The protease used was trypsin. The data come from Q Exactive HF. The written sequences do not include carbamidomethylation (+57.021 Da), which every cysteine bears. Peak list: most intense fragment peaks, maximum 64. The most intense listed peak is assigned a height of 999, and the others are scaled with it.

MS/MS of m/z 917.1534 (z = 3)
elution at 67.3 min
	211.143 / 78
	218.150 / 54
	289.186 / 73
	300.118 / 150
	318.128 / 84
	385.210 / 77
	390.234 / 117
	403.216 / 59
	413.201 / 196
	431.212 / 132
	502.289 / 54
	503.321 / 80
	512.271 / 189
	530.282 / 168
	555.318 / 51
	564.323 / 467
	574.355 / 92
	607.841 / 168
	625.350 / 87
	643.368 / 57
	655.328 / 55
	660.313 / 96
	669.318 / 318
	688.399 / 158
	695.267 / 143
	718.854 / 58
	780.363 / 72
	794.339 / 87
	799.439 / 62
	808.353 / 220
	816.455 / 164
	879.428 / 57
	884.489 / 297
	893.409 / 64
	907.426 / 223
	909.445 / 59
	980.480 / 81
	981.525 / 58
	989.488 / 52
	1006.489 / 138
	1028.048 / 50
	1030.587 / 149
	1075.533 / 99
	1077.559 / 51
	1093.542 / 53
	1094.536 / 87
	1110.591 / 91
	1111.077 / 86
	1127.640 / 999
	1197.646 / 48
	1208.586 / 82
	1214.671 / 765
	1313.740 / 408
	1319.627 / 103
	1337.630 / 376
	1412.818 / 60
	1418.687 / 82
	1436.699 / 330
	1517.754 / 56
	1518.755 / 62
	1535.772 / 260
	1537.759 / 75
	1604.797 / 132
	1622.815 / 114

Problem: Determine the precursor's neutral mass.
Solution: 2748.438 Da, the result of (m/z minus 1.00728) times 3.

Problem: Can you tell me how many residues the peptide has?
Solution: The peptide has 26 residues.

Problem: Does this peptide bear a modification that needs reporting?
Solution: None to report.

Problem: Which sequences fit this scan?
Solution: ESTLVIAEHNNEVVSPITQNALTAAK, probability 99%

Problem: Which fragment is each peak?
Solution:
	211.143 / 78 int PI
	218.150 / 54 y2
	289.186 / 73 y3
	300.118 / 150 b3-H2O
	318.128 / 84 b3
	385.210 / 77 ?
	390.234 / 117 y4
	403.216 / 59 a4
	413.201 / 196 b4-H2O
	431.212 / 132 b4
	502.289 / 54 a5
	503.321 / 80 y5
	512.271 / 189 b5-H2O
	530.282 / 168 b5
	555.318 / 51 y11-H2O^2
	564.323 / 467 y11^2
	574.355 / 92 y6
	607.841 / 168 y12^2
	625.350 / 87 b6-H2O
	643.368 / 57 b6
	655.328 / 55 ?
	660.313 / 96 b12-H2O^2
	669.318 / 318 b12^2
	688.399 / 158 y7
	695.267 / 143 ?
	718.854 / 58 b13^2
	780.363 / 72 ?
	794.339 / 87 ?
	799.439 / 62 ?
	808.353 / 220 ?
	816.455 / 164 y8
	879.428 / 57 ?
	884.489 / 297 ?
	893.409 / 64 ?
	907.426 / 223 ?
	909.445 / 59 ?
	980.480 / 81 ?
	981.525 / 58 ?
	989.488 / 52 ?
	1006.489 / 138 ?
	1028.048 / 50 ?
	1030.587 / 149 y10
	1075.533 / 99 ?
	1077.559 / 51 ?
	1093.542 / 53 ?
	1094.536 / 87 b10
	1110.591 / 91 y21^2
	1111.077 / 86 ?
	1127.640 / 999 y11
	1197.646 / 48 y12-NH3
	1208.586 / 82 b11
	1214.671 / 765 y12
	1313.740 / 408 y13
	1319.627 / 103 b12-H2O
	1337.630 / 376 b12
	1412.818 / 60 y14
	1418.687 / 82 b13-H2O
	1436.699 / 330 b13
	1517.754 / 56 b14-H2O
	1518.755 / 62 b14-NH3
	1535.772 / 260 b14
	1537.759 / 75 ?
	1604.797 / 132 b15-H2O
	1622.815 / 114 b15

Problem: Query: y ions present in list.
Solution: y2, y3, y4, y5, y6, y7, y8, y10, y11, y12, y13, y14 and y21.

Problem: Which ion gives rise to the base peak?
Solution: The peak at m/z 1127.640 is assigned to y11, which represents the last 11 residues (PITQNALTAAK), charge 1+.

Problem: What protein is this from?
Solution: Electron transfer flavoprotein subunit alpha (A0A7M7ISG8), residues 23 to 48.

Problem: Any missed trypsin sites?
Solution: None were missed.